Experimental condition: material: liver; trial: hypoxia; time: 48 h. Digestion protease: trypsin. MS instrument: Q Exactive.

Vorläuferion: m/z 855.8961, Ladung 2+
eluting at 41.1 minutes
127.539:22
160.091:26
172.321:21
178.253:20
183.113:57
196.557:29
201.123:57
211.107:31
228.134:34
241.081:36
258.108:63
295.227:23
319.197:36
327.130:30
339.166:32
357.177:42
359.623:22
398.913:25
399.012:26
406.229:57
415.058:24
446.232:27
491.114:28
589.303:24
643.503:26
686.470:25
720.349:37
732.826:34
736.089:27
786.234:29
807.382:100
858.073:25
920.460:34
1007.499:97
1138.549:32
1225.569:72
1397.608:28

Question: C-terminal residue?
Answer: Lysine (K)

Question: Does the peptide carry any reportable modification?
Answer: None.

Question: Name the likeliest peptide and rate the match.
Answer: EVQESMSISNEASTAK
Conf.: very high, 99%
Could also be: none in contention

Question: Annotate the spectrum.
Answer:
| m/z | ion |
|---|---|
| 201.123 | a2 |
| 211.107 | b2-H2O |
| 228.134 | VQ internal |
| 258.108 | QE internal |
| 319.197 | y3 |
| 339.166 | b3-H2O |
| 357.177 | b3 |
| 406.229 | y4 |
| 720.349 | y7 |
| 807.382 | y8 |
| 920.460 | y9 |
| 1007.499 | y10 |
| 1138.549 | y11 |
| 1225.569 | y12 |